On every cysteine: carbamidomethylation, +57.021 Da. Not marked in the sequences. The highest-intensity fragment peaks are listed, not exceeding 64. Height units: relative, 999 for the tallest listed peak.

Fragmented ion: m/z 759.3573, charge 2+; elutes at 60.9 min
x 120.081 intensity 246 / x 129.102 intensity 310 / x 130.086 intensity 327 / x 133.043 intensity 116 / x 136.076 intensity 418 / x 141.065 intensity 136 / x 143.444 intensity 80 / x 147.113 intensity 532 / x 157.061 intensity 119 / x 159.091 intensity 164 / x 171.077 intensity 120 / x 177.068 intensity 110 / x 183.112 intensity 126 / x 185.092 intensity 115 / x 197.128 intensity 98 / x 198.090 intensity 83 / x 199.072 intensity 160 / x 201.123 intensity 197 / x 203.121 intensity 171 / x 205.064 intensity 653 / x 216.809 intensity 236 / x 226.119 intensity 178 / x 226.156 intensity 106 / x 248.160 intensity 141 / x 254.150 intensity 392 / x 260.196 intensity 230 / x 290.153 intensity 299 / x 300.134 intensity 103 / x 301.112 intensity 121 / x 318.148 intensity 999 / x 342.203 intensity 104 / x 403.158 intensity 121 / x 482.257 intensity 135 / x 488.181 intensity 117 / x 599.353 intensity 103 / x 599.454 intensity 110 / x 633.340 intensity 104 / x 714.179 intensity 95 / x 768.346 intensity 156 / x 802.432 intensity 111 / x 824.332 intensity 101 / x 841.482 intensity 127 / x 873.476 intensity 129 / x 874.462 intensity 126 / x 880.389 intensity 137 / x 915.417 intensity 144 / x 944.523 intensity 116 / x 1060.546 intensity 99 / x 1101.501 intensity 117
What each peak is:
imm. F 120.081
y1-H2O 129.102
y1-NH3 130.086
imm. Y 136.076
b2-CH4SO 141.065
y1 147.113
imm. W 159.091
a2 177.068
b2 205.064
y2 248.160
b3-CH4SO 254.150
a3 290.153
b3-H2O 300.134
internal NDA 301.112
b3 318.148
y4 482.257
y7 768.346
y8 915.417
y9 1101.501
Peptide: M(ox)GLVWFGNDAYTK, almost certain, 99%
Modifications: oxidation on M1; Elemental formula: C70H100N16O20S; Monoisotopic mass: 1516.7021 Da; Error: -1.3 ppm; Matched intensity: 59%; Species: Planoprotostelium fungivorum; Stretches of unproven order: M1-G2, G7-D9, A10-Y11

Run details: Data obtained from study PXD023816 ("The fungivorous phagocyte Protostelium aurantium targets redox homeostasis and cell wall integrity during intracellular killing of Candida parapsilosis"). The study covers Lodderomyces parapsilosis and Planoprotostelium fungivorum. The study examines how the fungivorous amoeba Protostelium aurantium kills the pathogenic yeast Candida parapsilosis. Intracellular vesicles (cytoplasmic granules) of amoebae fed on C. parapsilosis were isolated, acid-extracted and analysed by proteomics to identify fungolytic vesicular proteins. Conditions of this sample: material: amoeba trophozoite cytoplasmic granules; medium: 2 mM phosphate buffer with Candida parapsilosis as food; extract: 2% acetic acid extract of membrane pellet, 10 kDa concentrated. The proteins underwent trypsin digestion. Source instrument: Q Exactive HF.